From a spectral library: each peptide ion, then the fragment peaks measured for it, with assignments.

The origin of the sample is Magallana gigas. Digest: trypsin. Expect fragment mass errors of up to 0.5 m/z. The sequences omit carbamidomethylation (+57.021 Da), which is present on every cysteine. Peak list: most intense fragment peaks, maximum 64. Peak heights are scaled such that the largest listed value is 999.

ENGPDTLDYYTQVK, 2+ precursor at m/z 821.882
475.3 363 y4
578.2 221
579.2 258
596.3 371 b6-H2O
638.3 457 y5
639.3 214 y5 M+1
672.0 501 y11++
681.1 188
682.1 666
683.0 155
691.4 500
692.3 177
696.6 171
700.6 555 y12++
736.4 192
737.3 179
751.5 190
753.4 153
757.2 150
764.5 171
777.6 225
778.5 258
786.6 219
793.5 175
794.7 163
795.5 362
800.3 364
801.5 519 y6
802.4 232 y6 M+1
803.6 973
804.5 999
805.6 175
806.6 219
809.0 242
810.1 193
810.9 212
812.5 876
813.5 388
860.5 213
876.0 155
888.5 195
889.5 183
890.6 237
916.4 932 y7
917.5 256 y7 M+1
918.9 172
928.6 234
982.3 460
983.1 473
988.4 183 b9-NH3
989.6 165
1002.6 240
1003.6 203
1029.4 578 y8
1030.6 273 y8 M+1
1036.4 997
1037.2 185
1130.6 221 y9
1227.7 310
1228.6 304
1229.6 168
1342.6 378 y11
1343.6 371 y11 M+1
1344.5 160
ID confidence: almost certain